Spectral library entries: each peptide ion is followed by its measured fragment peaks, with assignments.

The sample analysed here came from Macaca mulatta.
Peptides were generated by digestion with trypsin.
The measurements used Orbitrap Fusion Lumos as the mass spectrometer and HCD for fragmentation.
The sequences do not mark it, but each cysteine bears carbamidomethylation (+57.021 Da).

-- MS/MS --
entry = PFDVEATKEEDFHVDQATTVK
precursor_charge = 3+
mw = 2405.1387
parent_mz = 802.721
Ion m/z	rel_int	ion
178.2103	709
185.0921	119
217.1337	942	a2
233.1317	186
245.1285	325	b2
246.1814	170	y2
261.1268	114
285.1346	120	int FH
291.1670	191
341.1435	107
347.2295	151	y3
360.1564	1000	b3
431.2315	239	y8++
438.1992	579
448.2811	140	y4
454.2303	217
459.2254	188	b4
499.7689	192	y9++
518.2281	189
573.3020	243	y10++
588.2705	131	b5
615.2759	113
617.2914	132
647.3741	196	y6
659.3066	102	b6
721.3470	111	y19+++
725.3173	118
725.8132	206
759.8521	149	y13++
762.3988	487	y7
773.3544	168	b13++
773.8403	130
797.0523	110	p-NH3+++
822.8724	113	b14++
823.9022	194	y14++
858.4399	106
859.4261	149
861.4668	599	y8
874.4277	187	y15++
902.4218	117
909.9512	217	y16++
944.4089	373	b16++
945.4523	259
965.4551	118	y17-H2O++
965.9770	145
974.4714	330	y17++
998.5267	215	y9
1023.9982	214	y18++
1063.4801	123
1072.4977	100	b19-NH3++
1073.0079	162	y19-NH3++
1081.5155	552	y19++
1145.5730	148	y10
1155.0476	176	y20++
1155.5470	277	y20++ 13C
1260.6323	117	y11
1261.5710	251	b11
1266.5592	140
1352.5668	120
1353.5499	114
1389.6782	100	y12
1449.6300	101
1450.6299	109
1518.6807	107	y13
Confidence in the match: 99%